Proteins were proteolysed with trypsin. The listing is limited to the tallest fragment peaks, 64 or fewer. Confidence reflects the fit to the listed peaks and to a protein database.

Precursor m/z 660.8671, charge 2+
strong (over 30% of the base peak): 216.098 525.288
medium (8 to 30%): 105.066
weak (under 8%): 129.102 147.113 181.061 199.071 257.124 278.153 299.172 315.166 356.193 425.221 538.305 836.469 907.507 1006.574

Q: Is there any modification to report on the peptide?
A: None to report.

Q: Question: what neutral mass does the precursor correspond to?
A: Computed: 1319.720 Da. Method: (m/z − 1.00728) × 2.

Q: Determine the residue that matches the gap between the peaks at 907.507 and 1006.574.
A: A difference of 99.067 is observed; it matches valine (V), residue mass 99.068.

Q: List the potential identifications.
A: SQVVAGQILFMK
Assignment confidence: 90%

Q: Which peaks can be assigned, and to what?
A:
- 216.098: b2+
- 315.166: b3+
- 907.507: y8+
- 147.113: y1+
- 425.221: y3+
- 257.124: internal-AGQ
- 299.172: internal-GQI
- 278.153: y2+
- 836.469: y7+
- 1006.574: y9+
- 199.071: b2-NH3+
- 538.305: y4+
- 129.102: y1-H2O+
- 356.193: internal-VAGQ

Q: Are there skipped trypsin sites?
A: No missed sites.

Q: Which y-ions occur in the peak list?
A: y1, y2, y3, y4, y7, y8 and y9.

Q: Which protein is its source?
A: Cystatin-A (Csta, P01039), residues 51 to 62; the same sequence is also encoded elsewhere (other genes: 1).